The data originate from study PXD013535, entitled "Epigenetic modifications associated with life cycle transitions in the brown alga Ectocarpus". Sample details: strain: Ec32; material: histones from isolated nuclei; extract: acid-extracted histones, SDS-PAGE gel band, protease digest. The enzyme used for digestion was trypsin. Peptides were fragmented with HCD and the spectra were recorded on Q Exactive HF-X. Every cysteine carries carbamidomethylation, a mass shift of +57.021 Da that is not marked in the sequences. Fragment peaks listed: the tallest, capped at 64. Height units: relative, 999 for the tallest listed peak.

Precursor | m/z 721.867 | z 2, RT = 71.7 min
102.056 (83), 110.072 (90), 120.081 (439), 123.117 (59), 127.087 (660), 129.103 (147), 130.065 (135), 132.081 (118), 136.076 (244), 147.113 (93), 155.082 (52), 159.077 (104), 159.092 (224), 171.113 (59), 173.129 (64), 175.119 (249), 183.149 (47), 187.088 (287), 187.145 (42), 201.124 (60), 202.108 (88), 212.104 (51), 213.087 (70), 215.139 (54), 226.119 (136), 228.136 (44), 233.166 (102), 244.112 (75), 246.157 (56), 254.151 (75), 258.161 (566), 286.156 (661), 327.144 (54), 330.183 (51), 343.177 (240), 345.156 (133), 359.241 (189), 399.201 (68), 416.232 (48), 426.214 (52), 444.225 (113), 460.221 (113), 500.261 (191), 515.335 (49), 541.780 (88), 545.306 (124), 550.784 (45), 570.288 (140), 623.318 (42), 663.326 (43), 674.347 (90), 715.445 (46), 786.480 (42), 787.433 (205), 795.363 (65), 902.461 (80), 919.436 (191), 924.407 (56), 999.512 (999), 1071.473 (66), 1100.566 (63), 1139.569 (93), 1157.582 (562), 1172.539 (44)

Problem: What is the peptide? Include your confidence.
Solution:
#1 VWGTPDLEADLAR (confidence 99%)

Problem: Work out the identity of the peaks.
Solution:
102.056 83 Imm-E
110.072 90 unknown
120.081 439 unknown
123.117 59 unknown
127.087 660 unknown
129.103 147 unknown
130.065 135 unknown
132.081 118 unknown
136.076 244 unknown
147.113 93 unknown
155.082 52 unknown
159.077 104 unknown
159.092 224 Imm-W
171.113 59 unknown
173.129 64 unknown
175.119 249 y1+
183.149 47 unknown
187.088 287 unknown
187.145 42 unknown
201.124 60 unknown
202.108 88 unknown
212.104 51 unknown
213.087 70 int(PD)
215.139 54 unknown
226.119 136 unknown
228.136 44 unknown
233.166 102 unknown
244.112 75 unknown
246.157 56 y2+
254.151 75 unknown
258.161 566 a2+
286.156 661 b2+
327.144 54 int(WGT-H2O)
330.183 51 unknown
343.177 240 b3+
345.156 133 int(WGT)
359.241 189 y3+
399.201 68 unknown
416.232 48 a4+
426.214 52 b4-H2O+
444.225 113 b4+
460.221 113 unknown
500.261 191 y9++
515.335 49 unknown
541.780 88 y10-H2O++
545.306 124 y5+
550.784 45 y10++
570.288 140 y11-H2O++
623.318 42 unknown
663.326 43 y12-H2O++
674.347 90 y6+
715.445 46 unknown
786.480 42 unknown
787.433 205 y7+
795.363 65 unknown
902.461 80 y8+
919.436 191 unknown
924.407 56 unknown
999.512 999 y9+
1071.473 66 unknown
1100.566 63 y10+
1139.569 93 y11-H2O+
1157.582 562 y11+
1172.539 44 unknown
Apparently also in the isolation window: GTLTFEGDATFER [z=2] - 159.077 [b2+]; 623.318 [y5+]; 795.363 [y7+]; 924.407 [y8+]; 1071.473 [y9+]